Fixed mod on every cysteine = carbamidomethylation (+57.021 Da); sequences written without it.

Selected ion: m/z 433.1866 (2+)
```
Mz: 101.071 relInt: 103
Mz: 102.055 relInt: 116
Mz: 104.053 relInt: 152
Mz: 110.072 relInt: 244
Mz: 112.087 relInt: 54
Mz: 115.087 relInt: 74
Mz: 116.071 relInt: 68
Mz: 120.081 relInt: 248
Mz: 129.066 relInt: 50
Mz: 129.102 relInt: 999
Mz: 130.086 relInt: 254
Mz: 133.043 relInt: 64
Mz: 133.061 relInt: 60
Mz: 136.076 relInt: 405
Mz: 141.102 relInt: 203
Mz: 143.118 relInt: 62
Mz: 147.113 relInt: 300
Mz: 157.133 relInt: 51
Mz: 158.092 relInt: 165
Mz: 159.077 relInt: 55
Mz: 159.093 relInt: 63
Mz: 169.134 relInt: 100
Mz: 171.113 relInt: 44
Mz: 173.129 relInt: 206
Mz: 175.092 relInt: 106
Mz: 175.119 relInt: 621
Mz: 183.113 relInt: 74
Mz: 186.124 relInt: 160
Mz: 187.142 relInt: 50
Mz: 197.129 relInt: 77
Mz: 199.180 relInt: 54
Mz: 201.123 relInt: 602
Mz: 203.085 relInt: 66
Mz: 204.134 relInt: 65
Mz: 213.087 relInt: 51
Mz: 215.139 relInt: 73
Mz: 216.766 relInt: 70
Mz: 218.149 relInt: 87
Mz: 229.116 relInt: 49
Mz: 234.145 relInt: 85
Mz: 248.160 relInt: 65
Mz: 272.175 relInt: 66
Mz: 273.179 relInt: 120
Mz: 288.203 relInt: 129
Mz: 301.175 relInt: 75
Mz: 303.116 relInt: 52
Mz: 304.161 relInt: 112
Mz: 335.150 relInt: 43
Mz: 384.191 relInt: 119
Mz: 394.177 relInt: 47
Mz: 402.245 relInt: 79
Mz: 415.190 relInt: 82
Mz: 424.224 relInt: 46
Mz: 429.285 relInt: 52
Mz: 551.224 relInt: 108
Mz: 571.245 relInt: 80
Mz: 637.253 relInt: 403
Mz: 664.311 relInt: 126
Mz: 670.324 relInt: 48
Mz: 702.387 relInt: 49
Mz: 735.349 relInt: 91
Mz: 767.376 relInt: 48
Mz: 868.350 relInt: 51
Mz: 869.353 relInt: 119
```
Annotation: y1 175.119 | y5 637.253 | b2 229.116 | y1-NH3 158.092 | a2 201.123 | imm M 104.053 | imm R-NH3 112.087 | imm C(cam) 133.043
Suggested sequence: DLGNCMR, toss-up, 60%
Observed mass: 864.359 Da

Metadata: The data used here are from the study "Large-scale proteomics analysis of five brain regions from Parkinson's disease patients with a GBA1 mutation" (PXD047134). The origin of the sample is Homo sapiens. Sample conditions: material: brain tissue; clinical group: idiopathic Parkinson's disease. Peptides were generated by digestion with trypsin. Fragment spectra were generated by HCD and measured on Q Exactive HF.